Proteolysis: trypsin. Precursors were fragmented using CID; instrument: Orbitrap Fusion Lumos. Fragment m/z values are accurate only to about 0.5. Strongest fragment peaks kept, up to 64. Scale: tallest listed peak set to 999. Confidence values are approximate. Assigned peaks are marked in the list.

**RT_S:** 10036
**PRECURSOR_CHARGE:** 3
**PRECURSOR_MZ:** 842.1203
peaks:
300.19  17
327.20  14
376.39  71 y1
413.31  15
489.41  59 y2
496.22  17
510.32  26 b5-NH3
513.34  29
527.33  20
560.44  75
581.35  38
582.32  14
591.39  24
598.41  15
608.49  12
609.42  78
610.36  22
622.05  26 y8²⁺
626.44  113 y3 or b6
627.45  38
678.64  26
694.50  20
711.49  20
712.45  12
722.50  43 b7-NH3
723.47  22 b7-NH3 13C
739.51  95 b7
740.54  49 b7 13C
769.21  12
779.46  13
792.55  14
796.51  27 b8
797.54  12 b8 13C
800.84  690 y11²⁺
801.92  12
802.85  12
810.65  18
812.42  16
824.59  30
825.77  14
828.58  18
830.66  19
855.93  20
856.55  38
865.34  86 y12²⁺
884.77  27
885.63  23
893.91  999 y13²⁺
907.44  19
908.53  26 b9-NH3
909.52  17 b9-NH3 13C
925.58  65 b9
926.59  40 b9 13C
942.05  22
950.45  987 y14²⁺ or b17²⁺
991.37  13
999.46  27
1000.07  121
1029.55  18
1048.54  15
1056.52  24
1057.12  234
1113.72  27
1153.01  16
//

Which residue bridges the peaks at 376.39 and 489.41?
The gap is 113.02, which matches leucine or isoleucine (L/I), residue mass 113.08.

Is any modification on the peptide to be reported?
Yes, this peptide has carbamidomethylation on C16 and a TMT 6/10/11-plex tag on K20.

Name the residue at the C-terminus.
K, that is, lysine.

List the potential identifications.
LGEINVIGEPFLNVNC[Carbamidomethyl]EHIK[TMT6plex] (0.99)

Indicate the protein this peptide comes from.
DNA replication licensing factor MCM4 (MCM4, P33991), residues 197 to 216.

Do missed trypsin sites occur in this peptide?
No, none.

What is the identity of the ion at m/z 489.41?
At m/z 489.41: y2, corresponding to the last 2 residues (IK), charge 1+.

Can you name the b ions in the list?
b7, b8 and b9.